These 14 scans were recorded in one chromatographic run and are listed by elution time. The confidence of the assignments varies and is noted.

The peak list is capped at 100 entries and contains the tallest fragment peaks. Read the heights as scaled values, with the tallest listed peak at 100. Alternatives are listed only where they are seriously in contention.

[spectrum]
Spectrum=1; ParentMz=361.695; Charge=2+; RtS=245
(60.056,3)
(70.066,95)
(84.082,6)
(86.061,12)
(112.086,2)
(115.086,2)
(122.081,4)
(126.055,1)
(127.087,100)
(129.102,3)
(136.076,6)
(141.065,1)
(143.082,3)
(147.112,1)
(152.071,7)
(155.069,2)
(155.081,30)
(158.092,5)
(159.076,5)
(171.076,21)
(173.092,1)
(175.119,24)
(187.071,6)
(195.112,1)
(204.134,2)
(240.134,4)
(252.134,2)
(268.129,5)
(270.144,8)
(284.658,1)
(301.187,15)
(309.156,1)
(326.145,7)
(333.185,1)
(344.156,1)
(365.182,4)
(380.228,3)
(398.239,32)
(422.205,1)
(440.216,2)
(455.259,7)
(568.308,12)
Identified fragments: 127.087 is a2, 70.066 is Imm-P, 398.239 is y4, 155.081 is b2, 171.076 is int. P[Oxidation]G, 301.187 is y3, 568.308 is y6, 455.259 is y5, 84.082 is Imm-K-NH3, 268.129 is b3, 365.182 is int. PP[Oxidation]GP, 240.134 is a3, 380.228 is y4-H2O, 143.082 is int. P[Oxidation]G-CO, 129.102 is y1-H2O, 204.134 is y2, 252.134 is int. GPP, 333.185 is y7++, 147.112 is y1, 195.112 is int. PP, 309.156 is int. GPPG, 422.205 is b5, 284.658 is y6++
Likeliest peptide: GPP[Oxidation]GPPGK [fair, 75%]
Neutral mass: 721.375 Da

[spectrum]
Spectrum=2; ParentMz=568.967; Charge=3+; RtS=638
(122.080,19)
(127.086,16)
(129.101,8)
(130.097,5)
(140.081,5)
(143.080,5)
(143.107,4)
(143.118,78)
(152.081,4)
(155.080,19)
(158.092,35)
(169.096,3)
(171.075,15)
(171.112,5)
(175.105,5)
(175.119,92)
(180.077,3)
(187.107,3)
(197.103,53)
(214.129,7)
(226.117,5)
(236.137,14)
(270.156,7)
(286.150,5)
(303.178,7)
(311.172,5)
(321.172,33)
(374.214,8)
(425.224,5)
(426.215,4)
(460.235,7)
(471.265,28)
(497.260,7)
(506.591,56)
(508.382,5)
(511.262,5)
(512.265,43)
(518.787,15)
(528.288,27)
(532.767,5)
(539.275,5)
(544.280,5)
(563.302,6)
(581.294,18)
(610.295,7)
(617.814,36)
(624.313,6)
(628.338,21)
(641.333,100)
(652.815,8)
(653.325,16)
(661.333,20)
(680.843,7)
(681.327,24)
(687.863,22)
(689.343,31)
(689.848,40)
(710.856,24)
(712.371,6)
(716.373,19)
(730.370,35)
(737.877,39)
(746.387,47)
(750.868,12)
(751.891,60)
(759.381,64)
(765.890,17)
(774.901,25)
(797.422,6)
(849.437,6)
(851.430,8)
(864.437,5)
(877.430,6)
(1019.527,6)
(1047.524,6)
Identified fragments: 641.333 is y7, 175.119 is y1, 143.118 is a2, 759.381 is y16-NH3++, 512.265 is y16+++, 617.814 is b13++, 730.370 is b16++, 158.092 is y1-NH3, 321.172 is y7++, 471.265 is y5, 528.288 is y6, 710.856 is y15-NH3++, 155.080 is int. PG, 765.890 is b17++, 127.086 is int. PG-CO, 171.075 is int. P[Oxidation]G, 236.137 is y5++, 374.214 is y4, 460.235 is b9-NH3++, 497.260 is b10++, 214.129 is int. RG, 270.156 is int. RP[Oxidation], 303.178 is y3, 624.313 is y7-NH3, 1047.524 is b11-NH3, 712.371 is y8, 286.150 is y3-NH3, 226.117 is int. GPA, 511.262 is y6-NH3, 143.080 is int. P[Oxidation]G-CO, 171.112 is b2, 169.096 is int. PA
Likeliest peptide: GLPGERGRP[Oxidation]GAP[Oxidation]GPAGAR [tentative, 45%]; else GLP[Oxidation]GERGRPGAP[Oxidation]GPAGAR [speculative, 25%]
Neutral mass: 1703.879 Da

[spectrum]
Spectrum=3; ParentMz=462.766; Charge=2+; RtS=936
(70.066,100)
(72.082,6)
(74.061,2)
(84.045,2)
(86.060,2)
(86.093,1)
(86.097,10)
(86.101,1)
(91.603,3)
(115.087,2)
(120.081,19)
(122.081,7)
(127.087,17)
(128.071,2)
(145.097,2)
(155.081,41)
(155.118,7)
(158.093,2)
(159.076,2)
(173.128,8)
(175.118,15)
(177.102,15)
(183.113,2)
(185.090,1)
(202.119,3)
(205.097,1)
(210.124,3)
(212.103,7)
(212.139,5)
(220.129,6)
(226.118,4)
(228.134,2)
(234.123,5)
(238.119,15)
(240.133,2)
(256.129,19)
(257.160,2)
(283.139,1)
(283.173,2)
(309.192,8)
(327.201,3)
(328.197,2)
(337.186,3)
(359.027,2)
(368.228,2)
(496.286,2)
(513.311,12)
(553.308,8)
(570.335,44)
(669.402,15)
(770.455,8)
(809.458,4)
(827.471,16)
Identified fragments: 70.066 is Imm-P, 570.335 is y6, 155.081 is b2, 256.129 is b3, 127.087 is a2, 827.471 is y9, 238.119 is b3-H2O, 175.118 is y1, 669.402 is y7, 513.311 is y5, 86.097 is Imm-L/I, 770.455 is y8, 553.308 is y6-NH3, 72.082 is Imm-V, 809.458 is y9-H2O, 226.118 is int. GPA, 337.186 is b4-H2O, 159.076 is int. GT, 257.160 is y5++, 328.197 is y3-NH3, 496.286 is y5-NH3, 158.093 is y1-NH3, 228.134 is a3, 74.061 is Imm-T, 283.139 is int. GPAG
Likeliest peptide: PGTVGPAGIR [firm, 99%]
Formula: C40H69N13O12 | Protein: Collagen alpha-2(I) chain (COL1A2, P08123) | Neutral mass: 923.517 Da

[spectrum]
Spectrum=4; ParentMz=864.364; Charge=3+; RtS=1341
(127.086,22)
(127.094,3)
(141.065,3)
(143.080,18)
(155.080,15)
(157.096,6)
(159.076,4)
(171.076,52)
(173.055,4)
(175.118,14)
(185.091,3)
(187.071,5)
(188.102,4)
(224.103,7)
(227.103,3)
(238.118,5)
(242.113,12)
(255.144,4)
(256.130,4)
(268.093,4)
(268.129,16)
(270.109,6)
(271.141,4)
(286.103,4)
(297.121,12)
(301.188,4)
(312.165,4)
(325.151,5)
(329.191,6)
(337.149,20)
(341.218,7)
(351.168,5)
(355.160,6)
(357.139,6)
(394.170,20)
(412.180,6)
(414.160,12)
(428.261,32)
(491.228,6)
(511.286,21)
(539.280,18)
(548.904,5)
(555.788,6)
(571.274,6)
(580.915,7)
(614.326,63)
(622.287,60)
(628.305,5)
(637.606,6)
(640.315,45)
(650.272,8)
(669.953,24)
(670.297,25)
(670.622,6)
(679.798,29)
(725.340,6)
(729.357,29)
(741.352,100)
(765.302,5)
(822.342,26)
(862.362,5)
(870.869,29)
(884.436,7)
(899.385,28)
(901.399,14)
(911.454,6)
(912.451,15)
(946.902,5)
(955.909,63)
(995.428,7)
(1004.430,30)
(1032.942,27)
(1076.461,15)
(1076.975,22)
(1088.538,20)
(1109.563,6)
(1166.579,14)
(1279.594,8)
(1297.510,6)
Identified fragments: 614.326 is y6, 955.909 is y19++, 622.287 is y12++, 171.076 is int. P[Oxidation]G, 428.261 is y4, 1004.430 is y20++, 729.357 is y7, 870.869 is y17++, 679.798 is y13++, 899.385 is y18++, 1032.942 is y21++, 822.342 is y16++, 127.086 is int. GP-CO, 143.080 is int. P[Oxidation]G-CO, 268.129 is int. P[Oxidation]GP, 1076.461 is y22++, 155.080 is int. GP, 901.399 is y9, 175.118 is y1, 242.113 is int. GPS, 995.428 is y20-H2O++, 224.103 is int. GPS-H2O, 355.160 is int. P[Oxidation]GPS, 329.191 is y3, 412.180 is int. P[Oxidation]GPSG, 157.096 is int. VG, 862.362 is y17-NH3++, 187.071 is int. GE, 946.902 is y19-H2O++, 325.151 is int. GPP[Oxidation]G, 312.165 is y3-NH3, 173.055 is b2, 268.093 is b3-H2O, 159.076 is int. GE-CO, 286.103 is b3, 255.144 is y2-NH3, 185.091 is int. PS
Likeliest peptide: GDP[Oxidation]GPSGPP[Oxidation]GPP[Oxidation]GDDGERGDDGEVGPR [fair, 70%]
Neutral mass: 2590.070 Da

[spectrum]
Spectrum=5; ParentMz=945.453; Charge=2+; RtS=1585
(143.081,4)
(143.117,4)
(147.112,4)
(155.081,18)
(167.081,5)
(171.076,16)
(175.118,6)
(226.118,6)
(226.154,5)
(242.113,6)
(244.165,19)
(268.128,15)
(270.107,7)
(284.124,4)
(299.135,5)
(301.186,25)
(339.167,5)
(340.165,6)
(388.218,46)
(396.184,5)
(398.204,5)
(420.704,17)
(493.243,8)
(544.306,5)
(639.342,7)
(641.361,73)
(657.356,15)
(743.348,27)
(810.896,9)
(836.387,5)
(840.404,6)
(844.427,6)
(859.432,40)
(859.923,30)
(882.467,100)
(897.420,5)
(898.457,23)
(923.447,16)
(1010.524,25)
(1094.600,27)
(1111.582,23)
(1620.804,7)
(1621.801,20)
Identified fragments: 882.467 is y10, 641.361 is y7, 388.218 is y4, 859.432 is y20++, 301.186 is y3, 1010.524 is y12, 1111.582 is y13, 244.165 is y2, 155.081 is int. GP, 171.076 is int. P[Oxidation]G, 268.128 is int. GPP[Oxidation], 810.896 is y19++, 493.243 is int. PP[Oxidation]GPAG, 1620.804 is y19, 270.107 is b3, 226.118 is int. GPA, 242.113 is a3, 544.306 is y6, 299.135 is int. GSPG, 339.167 is int. P[Oxidation]GPA, 398.204 is int. PGVSG, 226.154 is y2-H2O, 143.081 is int. P[Oxidation]G-CO, 147.112 is y1
Likeliest peptide: DGPP[Oxidation]GPAGNTGAPGSPGVSGPK [fair, 65%]
Neutral mass: 1888.891 Da

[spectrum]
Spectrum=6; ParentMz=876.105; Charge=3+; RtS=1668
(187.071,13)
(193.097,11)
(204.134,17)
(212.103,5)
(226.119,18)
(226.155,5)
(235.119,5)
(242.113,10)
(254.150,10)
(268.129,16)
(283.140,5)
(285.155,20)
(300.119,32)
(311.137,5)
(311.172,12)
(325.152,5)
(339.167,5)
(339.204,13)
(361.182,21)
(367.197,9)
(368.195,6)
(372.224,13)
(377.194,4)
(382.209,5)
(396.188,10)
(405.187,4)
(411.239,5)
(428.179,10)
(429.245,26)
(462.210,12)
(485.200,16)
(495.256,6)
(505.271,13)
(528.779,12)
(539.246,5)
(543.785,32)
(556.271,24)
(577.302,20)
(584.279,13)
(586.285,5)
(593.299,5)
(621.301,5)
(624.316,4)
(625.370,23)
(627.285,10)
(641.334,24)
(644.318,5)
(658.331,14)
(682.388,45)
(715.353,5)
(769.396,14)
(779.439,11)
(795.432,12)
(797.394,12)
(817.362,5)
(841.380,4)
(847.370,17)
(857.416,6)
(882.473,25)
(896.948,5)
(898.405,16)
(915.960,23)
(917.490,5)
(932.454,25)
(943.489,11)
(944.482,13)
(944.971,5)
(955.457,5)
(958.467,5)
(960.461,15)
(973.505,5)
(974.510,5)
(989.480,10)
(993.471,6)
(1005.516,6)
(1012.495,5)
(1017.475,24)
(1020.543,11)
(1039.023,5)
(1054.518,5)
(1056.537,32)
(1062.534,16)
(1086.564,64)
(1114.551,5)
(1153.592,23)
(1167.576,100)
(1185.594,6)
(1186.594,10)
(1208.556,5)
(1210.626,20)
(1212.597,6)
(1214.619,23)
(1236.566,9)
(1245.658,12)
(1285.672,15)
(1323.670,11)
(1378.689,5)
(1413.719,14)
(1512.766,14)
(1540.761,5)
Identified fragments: 1167.576 is b26-H2O++, 1086.564 is y12, 682.388 is y8, 543.785 is y12++, 429.245 is y5, 932.454 is a9, 1017.475 is b10, 625.370 is y7, 1214.619 is y14, 285.155 is int. GNI, 226.119 is int. GPA, 204.134 is y2, 847.370 is b8, 268.129 is int. P[Oxidation]GP, 960.461 is b9, 1285.672 is y15, 1512.766 is y18, 1413.719 is y17, 372.224 is y4, 187.071 is b2, 311.172 is int. GPVG, 462.210 is int. P[Oxidation]GPHG, 1323.670 is b14-H2O, 989.480 is a10, 254.150 is int. GPV, 242.113 is int. GAP[Oxidation], 339.167 is int. AP[Oxidation]GP, 283.140 is int. GPAG, 974.510 is y11 isotope, 973.505 is y11, 1540.761 is b17, 382.209 is int. NIGP, 377.194 is int. RGY, 405.187 is int. P[Oxidation]GPH
Likeliest peptide: GERGYP[Oxidation]GNIGPVGAAGAP[Oxidation]GPHGPVGPAGK [fair, 70%]
Neutral mass: 2625.293 Da

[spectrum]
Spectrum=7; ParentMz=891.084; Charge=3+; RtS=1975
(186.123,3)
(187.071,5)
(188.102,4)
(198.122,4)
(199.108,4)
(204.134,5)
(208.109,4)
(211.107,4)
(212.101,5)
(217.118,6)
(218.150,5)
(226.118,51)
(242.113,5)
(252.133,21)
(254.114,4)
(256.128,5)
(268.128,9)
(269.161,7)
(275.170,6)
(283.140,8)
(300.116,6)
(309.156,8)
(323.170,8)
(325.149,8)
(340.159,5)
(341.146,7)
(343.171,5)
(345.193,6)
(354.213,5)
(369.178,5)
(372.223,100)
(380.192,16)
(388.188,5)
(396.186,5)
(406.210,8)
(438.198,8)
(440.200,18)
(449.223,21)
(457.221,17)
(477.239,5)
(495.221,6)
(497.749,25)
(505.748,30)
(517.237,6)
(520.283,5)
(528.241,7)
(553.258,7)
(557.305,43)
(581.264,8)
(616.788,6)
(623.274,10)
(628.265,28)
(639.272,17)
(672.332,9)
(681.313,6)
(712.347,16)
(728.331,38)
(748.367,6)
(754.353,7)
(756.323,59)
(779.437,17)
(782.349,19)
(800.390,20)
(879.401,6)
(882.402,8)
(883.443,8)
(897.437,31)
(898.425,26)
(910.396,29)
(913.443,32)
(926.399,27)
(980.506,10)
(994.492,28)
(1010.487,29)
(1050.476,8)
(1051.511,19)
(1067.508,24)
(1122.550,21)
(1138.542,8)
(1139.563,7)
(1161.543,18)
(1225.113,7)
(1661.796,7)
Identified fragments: 372.223 is y4, 756.323 is b8, 226.118 is int. QP, 557.305 is y6, 728.331 is a8, 913.443 is y10, 505.748 is y11++, 910.396 is b10, 1010.487 is y11, 628.265 is int. P[Oxidation]GDRGE, 1067.508 is y12, 252.133 is int. PGP, 800.390 is y9, 1051.511 is y24++, 1161.543 is b13, 457.221 is y10++, 380.192 is int. PGPAG, 672.332 is y7, 268.128 is int. GPP[Oxidation], 323.170 is int. PGPA, 406.210 is int. PGPPG, 325.149 is int. GPP[Oxidation]G, 1050.476 is y12-NH3, 1138.542 is y13, 283.140 is int. GQP, 309.156 is int. GPPG, 581.264 is b13++, 882.402 is a10, 341.146 is int. GEPG, 275.170 is y3, 495.221 is b11-H2O++, 343.171 is int. RGE, 354.213 is y4-H2O, 218.150 is y2, 187.071 is int. GE, 340.159 is int. GQPG, 242.113 is b3, 198.122 is int. QP-CO, 211.107 is int. PP[Oxidation]
Likeliest peptide: GAP[Oxidation]GDRGEPGPPGPAGFAGPP[Oxidation]GADGQPGAK [tentative, 50%]; else GAP[Oxidation]GDRGEPGPPGP[Oxidation]AGFAGPPGADGQPGAK [speculative, 10%]; else GAP[Oxidation]GDRGEPGPPGPAGFAGP[Oxidation]PGADGQPGAK [speculative, 5%]
Neutral mass: 2670.230 Da

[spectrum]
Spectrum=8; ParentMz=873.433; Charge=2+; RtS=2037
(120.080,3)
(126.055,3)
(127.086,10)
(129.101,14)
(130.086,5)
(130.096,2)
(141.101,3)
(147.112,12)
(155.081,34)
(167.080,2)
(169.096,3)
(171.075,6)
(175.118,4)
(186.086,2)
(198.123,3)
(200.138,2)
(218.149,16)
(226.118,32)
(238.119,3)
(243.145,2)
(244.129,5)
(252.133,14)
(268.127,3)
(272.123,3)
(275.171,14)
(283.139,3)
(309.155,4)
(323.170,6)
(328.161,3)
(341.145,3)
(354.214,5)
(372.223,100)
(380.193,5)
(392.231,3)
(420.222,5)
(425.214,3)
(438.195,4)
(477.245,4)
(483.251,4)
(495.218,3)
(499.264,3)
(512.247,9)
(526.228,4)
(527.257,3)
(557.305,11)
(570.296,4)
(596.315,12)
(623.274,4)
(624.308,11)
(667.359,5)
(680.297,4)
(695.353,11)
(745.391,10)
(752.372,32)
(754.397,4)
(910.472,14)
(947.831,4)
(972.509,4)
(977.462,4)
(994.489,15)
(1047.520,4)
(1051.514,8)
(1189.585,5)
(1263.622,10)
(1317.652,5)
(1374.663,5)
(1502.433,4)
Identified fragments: 372.223 is y4, 155.081 is int. PG, 226.118 is int. QP, 752.372 is b9, 218.149 is y2, 994.489 is y11, 275.171 is y3, 129.101 is y1-H2O, 252.133 is b3, 596.315 is a7, 147.112 is y1, 624.308 is b7, 557.305 is y6, 695.353 is b8, 127.086 is int. PG-CO, 1051.514 is y12, 323.170 is int. PGPA, 420.222 is b5, 130.086 is y1-NH3, 380.193 is int. PGPAG, 667.359 is a8, 354.214 is y4-H2O, 438.195 is int. PPGAD, 309.155 is int. GPPG, 977.462 is y11-NH3, 477.245 is b6, 526.228 is int. PGADGQ, 483.251 is y5-NH3, 198.123 is int. QP-CO, 120.080 is Imm-F, 283.139 is int. GQP, 527.257 is int. PGPAGF, 392.231 is a5, 495.218 is int. PPGADG, 341.145 is int. PGAD, 169.096 is int. PA, 141.101 is int. PA-CO, 186.086 is int. GQ, 200.138 is y2-H2O
Likeliest peptide: PPGPAGFAGPPGADGQPGAK [firm, 98%]
Formula: C78H116N22O24 | Neutral mass: 1744.851 Da

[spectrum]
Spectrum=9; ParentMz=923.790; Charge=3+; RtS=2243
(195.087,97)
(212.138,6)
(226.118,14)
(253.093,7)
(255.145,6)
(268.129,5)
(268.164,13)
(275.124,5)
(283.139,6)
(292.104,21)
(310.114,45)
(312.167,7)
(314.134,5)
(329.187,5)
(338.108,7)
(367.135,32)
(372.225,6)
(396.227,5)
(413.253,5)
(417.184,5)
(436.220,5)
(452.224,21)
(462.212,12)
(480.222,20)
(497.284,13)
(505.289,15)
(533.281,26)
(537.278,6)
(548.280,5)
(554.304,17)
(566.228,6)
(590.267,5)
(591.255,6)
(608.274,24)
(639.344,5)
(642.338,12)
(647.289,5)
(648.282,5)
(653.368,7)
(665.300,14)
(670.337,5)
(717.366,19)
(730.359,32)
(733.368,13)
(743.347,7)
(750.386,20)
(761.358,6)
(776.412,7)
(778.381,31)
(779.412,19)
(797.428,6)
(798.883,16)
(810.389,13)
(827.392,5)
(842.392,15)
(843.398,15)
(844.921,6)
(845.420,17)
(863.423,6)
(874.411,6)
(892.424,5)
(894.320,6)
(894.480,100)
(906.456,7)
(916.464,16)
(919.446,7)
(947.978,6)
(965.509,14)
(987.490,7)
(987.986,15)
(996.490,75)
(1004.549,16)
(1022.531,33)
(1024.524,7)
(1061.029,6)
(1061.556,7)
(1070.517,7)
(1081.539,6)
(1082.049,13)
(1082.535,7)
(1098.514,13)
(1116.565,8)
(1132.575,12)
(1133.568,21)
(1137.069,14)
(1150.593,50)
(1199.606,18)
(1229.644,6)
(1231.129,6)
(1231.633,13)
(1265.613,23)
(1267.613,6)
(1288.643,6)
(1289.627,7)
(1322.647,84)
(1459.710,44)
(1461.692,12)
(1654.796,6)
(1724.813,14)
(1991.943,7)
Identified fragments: 894.480 is y10, 195.087 is b2, 1322.647 is y15, 996.490 is y22++, 1150.593 is y13, 310.114 is b3, 1459.710 is y16, 1022.531 is y12, 730.359 is y16++, 367.135 is b4, 778.381 is b8, 533.281 is int. PGIAGH, 608.274 is b6, 1265.613 is y14, 292.104 is b3-H2O, 1133.568 is y13-NH3, 452.224 is a5, 480.222 is b5, 750.386 is a8, 779.412 is y9-H2O, 554.304 is y6, 798.883 is y17++, 987.986 is y22-NH3++, 665.300 is b7, 965.509 is y11, 1137.069 is y25-NH3++, 1724.813 is y19, 226.118 is int. GAP, 268.164 is int. GLP, 497.284 is y5, 1082.049 is y24++ isotope, 810.389 is b17++, 1132.575 is y13-H2O, 462.212 is b5-H2O, 1116.565 is b12, 987.490 is y22-H2O++, 1991.943 is y22, 1289.627 is b29-NH3++, 312.167 is y3-NH3, 253.093 is int. HN[Deamidated], 919.446 is y20++, 653.368 is y7, 255.145 is y2-NH3, 761.358 is b8-NH3, 874.411 is b18++, 283.139 is int. GAPG, 591.255 is b6-NH3, 1081.539 is y24++, 947.978 is y21++, 797.428 is y9, 537.278 is y6-NH3, 275.124 is int. HH, 329.187 is y3, 590.267 is b6-H2O, 648.282 is b7-NH3, 827.392 is y18++, 647.289 is b7-H2O
Likeliest peptide: GHN[Deamidated]GLQGLPGIAGHHGDQGAPGSVGPAGPR [firm, 99%]
Formula: C117H181N41O38 | Protein: Collagen alpha-2(I) chain (COL1A2, P08123) | Neutral mass: 2768.348 Da

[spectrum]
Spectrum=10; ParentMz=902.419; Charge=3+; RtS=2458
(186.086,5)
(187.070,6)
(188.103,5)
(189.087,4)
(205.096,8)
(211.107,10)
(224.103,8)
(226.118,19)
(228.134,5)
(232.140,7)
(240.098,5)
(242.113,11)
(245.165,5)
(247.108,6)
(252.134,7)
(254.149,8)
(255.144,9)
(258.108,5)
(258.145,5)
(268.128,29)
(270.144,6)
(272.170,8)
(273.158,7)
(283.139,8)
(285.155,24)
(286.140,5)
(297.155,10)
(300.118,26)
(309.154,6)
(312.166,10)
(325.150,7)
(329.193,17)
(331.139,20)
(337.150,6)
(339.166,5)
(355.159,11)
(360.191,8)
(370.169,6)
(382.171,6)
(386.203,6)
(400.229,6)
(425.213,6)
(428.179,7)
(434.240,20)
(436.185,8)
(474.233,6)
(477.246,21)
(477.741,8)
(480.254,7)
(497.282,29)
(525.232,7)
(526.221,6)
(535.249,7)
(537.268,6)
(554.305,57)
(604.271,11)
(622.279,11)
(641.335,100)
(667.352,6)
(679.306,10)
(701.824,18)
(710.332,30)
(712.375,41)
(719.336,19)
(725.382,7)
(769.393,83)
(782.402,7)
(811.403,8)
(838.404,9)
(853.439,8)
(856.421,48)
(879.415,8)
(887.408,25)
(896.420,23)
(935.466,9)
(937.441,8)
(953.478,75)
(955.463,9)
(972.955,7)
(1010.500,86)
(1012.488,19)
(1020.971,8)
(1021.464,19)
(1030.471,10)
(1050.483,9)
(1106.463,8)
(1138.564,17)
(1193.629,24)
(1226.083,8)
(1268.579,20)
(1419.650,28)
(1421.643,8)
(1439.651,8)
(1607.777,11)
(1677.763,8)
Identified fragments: 641.335 is y7, 1010.500 is y12, 769.393 is y9, 953.478 is y11, 554.305 is y6, 856.421 is y10, 712.375 is y8, 710.332 is y16-H2O++, 497.282 is y5, 268.128 is int. GPP[Oxidation], 1419.650 is y16-H2O, 300.118 is int. P[Oxidation]GE, 887.408 is y20-H2O++, 896.420 is y20++, 477.246 is y11++, 1268.579 is b14, 331.139 is b4-H2O, 1021.464 is y23-NH3++, 226.118 is int. GPA, 719.336 is y16++, 329.193 is y3, 1138.564 is y13, 355.159 is int. PP[Oxidation]GS, 242.113 is int. GPS, 312.166 is y3-NH3, 211.107 is int. PP[Oxidation], 255.144 is y2-NH3, 838.404 is y10-H2O, 935.466 is y11-H2O, 283.139 is int. QGP, 1677.763 is b18-H2O, 1421.643 is b16-NH3, 272.170 is y2, 224.103 is int. GPS-H2O, 1020.971 is y23-H2O++, 205.096 is b2, 325.150 is int. GPP[Oxidation]G, 972.955 is y22-NH3++, 525.232 is int. P[Oxidation]GPP[Oxidation]GS, 480.254 is y5-NH3, 535.249 is int. PP[Oxidation]GPP[Oxidation]G, 428.179 is int. P[Oxidation]GEQ, 187.070 is int. GE, 537.268 is y6-NH3, 386.203 is int. SGLQ, 400.229 is y4, 370.169 is int. QGPS, 258.108 is int. EQ, 258.145 is int. SGL, 240.098 is int. EQ-H2O, 186.086 is int. QG
Likeliest peptide: GFSGLQGPP[Oxidation]GPP[Oxidation]GSP[Oxidation]GEQGPSGASGPAGPR [fair, 65%]
Neutral mass: 2704.235 Da

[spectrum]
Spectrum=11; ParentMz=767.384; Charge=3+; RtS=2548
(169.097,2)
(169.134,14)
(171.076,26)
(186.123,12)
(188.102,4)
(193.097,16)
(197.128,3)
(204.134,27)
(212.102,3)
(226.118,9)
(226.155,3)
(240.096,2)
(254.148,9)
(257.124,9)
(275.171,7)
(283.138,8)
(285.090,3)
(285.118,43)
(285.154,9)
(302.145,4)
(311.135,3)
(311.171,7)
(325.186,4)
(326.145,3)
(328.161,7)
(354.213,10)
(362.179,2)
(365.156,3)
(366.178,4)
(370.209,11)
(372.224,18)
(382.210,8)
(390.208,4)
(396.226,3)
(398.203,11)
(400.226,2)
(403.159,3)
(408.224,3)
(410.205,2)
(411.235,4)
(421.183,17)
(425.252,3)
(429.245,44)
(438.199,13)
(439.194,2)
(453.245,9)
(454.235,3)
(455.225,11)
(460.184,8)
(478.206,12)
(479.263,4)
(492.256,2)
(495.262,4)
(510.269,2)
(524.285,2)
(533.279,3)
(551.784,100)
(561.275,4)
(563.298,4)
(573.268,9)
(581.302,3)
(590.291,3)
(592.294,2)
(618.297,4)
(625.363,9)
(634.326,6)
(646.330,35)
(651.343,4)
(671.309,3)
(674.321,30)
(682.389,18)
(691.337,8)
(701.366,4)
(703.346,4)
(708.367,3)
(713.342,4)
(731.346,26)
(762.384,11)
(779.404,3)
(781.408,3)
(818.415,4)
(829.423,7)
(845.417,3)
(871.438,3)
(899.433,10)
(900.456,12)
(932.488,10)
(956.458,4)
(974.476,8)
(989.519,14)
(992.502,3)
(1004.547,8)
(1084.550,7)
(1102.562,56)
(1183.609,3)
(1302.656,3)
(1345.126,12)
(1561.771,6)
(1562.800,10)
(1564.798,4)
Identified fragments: 551.784 is y12++, 1102.562 is y12, 429.245 is y5, 285.118 is int. P[Oxidation]GN, 204.134 is y2, 682.389 is y8, 372.224 is y4, 421.183 is int. P[Oxidation]GP[Oxidation]H, 193.097 is a2, 989.519 is y11, 186.123 is y2-H2O, 478.206 is int. P[Oxidation]GP[Oxidation]HG, 455.225 is int. P[Oxidation]GNIG, 398.203 is int. P[Oxidation]GNI, 932.488 is y10, 354.213 is y4-H2O, 285.154 is int. GNI, 254.148 is int. GPV, 625.363 is y7, 226.118 is int. GPA, 257.124 is int. GAAG, 453.245 is int. PVGAAG, 382.210 is int. NIGP, 283.138 is int. GPAG, 311.171 is int. GPVG, 275.171 is y3, 651.343 is y15++, 618.297 is b6, 495.262 is y11++, 325.186 is int. PVGA, 956.458 is b22-NH3++, 479.263 is int. PVGPAG, 561.275 is int. P[Oxidation]HGPVG, 871.438 is b9, 590.291 is a6, 365.156 is int. GP[Oxidation]HG, 396.226 is int. PVGAA
Likeliest peptide: GYP[Oxidation]GNIGPVGAAGAP[Oxidation]GP[Oxidation]HGPVGPAGK [speculative, 30%]
Neutral mass: 2299.130 Da

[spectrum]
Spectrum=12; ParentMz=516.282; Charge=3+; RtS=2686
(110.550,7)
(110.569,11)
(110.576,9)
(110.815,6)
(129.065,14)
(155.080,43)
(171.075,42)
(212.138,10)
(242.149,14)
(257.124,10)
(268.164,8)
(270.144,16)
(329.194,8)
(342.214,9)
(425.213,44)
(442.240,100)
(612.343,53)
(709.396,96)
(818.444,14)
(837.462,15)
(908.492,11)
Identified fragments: 442.240 is y4, 709.396 is y7, 612.343 is y6, 425.213 is y4-NH3, 155.080 is int. PG, 171.075 is int. P[Oxidation]G, 270.144 is int. P[Oxidation]GV, 837.462 is y9, 129.065 is b2, 242.149 is int. AGL, 908.492 is y10, 257.124 is b4, 329.194 is y3, 268.164 is int. PGL
Likeliest peptide: GAAGLP[Oxidation]GVAGAPGLP[Oxidation]GPR [speculative, 35%]
Neutral mass: 1545.824 Da

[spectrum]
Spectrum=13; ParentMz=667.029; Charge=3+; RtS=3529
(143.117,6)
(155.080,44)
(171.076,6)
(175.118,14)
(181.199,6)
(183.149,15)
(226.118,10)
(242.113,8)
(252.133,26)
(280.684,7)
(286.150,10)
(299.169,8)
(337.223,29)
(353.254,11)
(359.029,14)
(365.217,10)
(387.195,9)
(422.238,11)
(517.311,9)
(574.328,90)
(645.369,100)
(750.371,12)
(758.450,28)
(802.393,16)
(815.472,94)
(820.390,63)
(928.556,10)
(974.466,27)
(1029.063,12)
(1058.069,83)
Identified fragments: 645.369 is y7, 815.472 is y9, 574.328 is y6, 820.390 is b10, 155.080 is int. PG, 758.450 is y8, 974.466 is b12, 252.133 is int. GPP, 802.393 is b10-H2O, 175.118 is y1, 422.238 is int. PGPLG, 226.118 is int. PGA, 928.556 is y10, 286.150 is y3-NH3, 365.217 is int. PGPL, 387.195 is y4-NH3, 517.311 is y5, 242.113 is b3, 299.169 is int. GIAG
Likeliest peptide: SPGAQGPPGAPGPLGIAGITGAR [good, 90%]
Formula: C87H143N27O27 | Protein: Collagen alpha-1(III) chain (COL3A1, P02461) | Neutral mass: 1998.065 Da

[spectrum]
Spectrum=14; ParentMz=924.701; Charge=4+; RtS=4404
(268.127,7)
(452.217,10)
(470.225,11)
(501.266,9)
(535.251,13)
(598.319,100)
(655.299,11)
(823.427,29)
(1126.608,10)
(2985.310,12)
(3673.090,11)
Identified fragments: no assignments
Likeliest peptide: no confident match
Neutral mass: 3694.775 Da

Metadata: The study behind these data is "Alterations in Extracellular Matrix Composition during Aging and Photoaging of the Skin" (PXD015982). The sample was prepared from Homo sapiens. The study examines how intrinsic aging and photoaging change the proteomic composition of the human dermal extracellular matrix. Skin from six donors in two groups (likely young and aged) was sampled at the hip, the inner arm (sun-protected) and the forearm (sun-exposed). Each sample was split into sequential cellular, soluble ECM and insoluble ECM fractions, which were analysed separately. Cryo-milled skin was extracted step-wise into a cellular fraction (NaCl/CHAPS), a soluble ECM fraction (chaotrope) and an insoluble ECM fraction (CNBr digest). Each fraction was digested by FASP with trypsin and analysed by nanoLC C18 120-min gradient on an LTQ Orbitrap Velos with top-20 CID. Experimental condition: material: skin, hip; extract: insoluble ECM fraction (CNBr digest). Proteins were cut into peptides with trypsin. Tandem mass spectra were obtained on LTQ Orbitrap Velos.